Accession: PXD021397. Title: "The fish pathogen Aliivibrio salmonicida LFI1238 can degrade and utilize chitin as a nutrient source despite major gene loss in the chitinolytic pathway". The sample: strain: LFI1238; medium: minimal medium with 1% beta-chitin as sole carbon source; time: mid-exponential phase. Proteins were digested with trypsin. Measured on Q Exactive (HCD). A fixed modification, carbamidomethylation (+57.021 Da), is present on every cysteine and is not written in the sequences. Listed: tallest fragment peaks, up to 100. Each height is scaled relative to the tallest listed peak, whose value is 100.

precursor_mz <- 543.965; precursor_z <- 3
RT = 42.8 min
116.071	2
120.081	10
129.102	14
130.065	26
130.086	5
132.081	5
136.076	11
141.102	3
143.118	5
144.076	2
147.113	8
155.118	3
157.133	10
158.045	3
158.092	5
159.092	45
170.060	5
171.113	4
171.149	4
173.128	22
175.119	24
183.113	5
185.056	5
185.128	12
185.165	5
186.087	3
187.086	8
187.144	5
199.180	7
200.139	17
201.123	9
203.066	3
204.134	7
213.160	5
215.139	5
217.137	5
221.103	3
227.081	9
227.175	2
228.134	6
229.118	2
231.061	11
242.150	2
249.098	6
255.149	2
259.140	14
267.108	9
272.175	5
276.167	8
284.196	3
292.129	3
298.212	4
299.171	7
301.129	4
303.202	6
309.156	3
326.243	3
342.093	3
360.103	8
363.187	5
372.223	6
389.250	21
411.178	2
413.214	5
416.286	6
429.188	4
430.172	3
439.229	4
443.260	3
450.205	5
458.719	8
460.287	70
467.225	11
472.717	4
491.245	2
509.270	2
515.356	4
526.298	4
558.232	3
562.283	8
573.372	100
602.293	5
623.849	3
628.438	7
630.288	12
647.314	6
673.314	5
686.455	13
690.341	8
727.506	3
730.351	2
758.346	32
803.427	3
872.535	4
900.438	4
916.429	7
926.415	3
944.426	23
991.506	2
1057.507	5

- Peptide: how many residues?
  A total of 13 residues.

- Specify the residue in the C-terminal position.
  Arginine, written R.

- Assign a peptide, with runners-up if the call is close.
  SLEHYQWIIALTR [99%]

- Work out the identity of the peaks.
  136.08,Imm-Y
157.13,int(IA-CO)
158.09,y(1)-NH3
159.09,Imm-W
173.13,a(2)
175.12,y(1)
183.11,b(2)-H2O
185.13,int(IA)
187.14,int(LT-CO)
199.18,int(II-CO)
201.12,b(2)
215.14,int(LT)
227.18,int(II)
249.10,int(EH-H2O)
259.14,y(2)-NH3
267.11,int(EH)
276.17,y(2)
292.13,int(YQ)
298.21,int(IIA)
301.13,int(HY)
372.22,y(3)-NH3
389.25,y(3)
429.19,int(HYQ)
430.17,int(EHY)
439.23,a(4)
443.26,y(4)-NH3
460.29,y(4)
467.23,b(4)
472.72,b(7) 2+
558.23,int(EHYQ)
573.37,y(5)
602.29,a(5)
630.29,b(5)
686.46,y(6)
730.35,a(6)
758.35,b(6)
872.54,y(7)
916.43,a(7)
926.42,b(7)-H2O
944.43,b(7)
1057.51,b(8)
Apparently also in the isolation window: NIQGIISTLQAQSEK, 3+, precursor 543.97. Ions: y(1) 147.11, b(2) 228.13, y(3) 363.19, b(4) 413.21, y(4) 491.25, b(5) 526.30, y(5) 562.28, y(6) 690.34, y(7) 803.43, y(9) 991.51